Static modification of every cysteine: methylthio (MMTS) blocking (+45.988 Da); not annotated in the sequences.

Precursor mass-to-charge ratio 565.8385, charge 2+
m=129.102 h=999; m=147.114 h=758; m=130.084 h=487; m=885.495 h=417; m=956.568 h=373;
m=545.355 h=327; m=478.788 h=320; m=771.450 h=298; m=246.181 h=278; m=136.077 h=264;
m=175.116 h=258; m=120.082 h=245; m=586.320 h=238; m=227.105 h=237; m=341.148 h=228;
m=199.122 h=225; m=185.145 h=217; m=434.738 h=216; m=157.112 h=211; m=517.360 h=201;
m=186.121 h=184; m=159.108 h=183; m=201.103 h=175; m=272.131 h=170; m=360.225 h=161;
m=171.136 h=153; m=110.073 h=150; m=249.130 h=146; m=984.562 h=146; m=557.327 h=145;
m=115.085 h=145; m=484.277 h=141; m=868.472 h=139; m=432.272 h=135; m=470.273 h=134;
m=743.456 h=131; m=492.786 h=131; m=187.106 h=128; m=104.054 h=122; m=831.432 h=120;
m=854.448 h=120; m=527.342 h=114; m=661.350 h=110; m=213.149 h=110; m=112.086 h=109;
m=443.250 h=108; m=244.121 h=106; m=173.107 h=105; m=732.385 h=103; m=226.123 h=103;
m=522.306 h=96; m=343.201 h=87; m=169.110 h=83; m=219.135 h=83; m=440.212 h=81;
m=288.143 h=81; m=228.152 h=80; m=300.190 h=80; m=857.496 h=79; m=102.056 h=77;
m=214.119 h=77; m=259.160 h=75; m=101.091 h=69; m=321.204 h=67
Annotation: 147.11 = y1, 246.18 = y2, 360.23 = y3, 586.32 = y5, 432.27 = b3, 545.36 = b4, 771.45 = b6, 885.50 = b7, 443.25 = b7++, 984.56 = b8, 492.79 = b8++, 129.10 = y1-H2O, 130.08 = y1-NH3, 343.20 = y3-NH3, 527.34 = b4-H2O, 868.47 = b7-NH3, 434.74 = b7-NH3++, 484.28 = b8-NH3++, 517.36 = a4, 743.46 = a6, 857.50 = a7, 956.57 = a8, 557.33 = p-NH3++, 214.12 = int(NV), 227.11 = int(PE), 341.15 = int(PEN), 440.21 = int(PENV), 102.06 = Imm-E, 112.09 = Imm-R-NH3, 120.08 = Imm-F
Candidates, best first:
#1 RFKLPENVK | 0.70
#2 something unlisted | 0.30

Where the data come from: Taxon: Solanum tuberosum. Digestion: trypsin. Analysis was carried out on Q Exactive.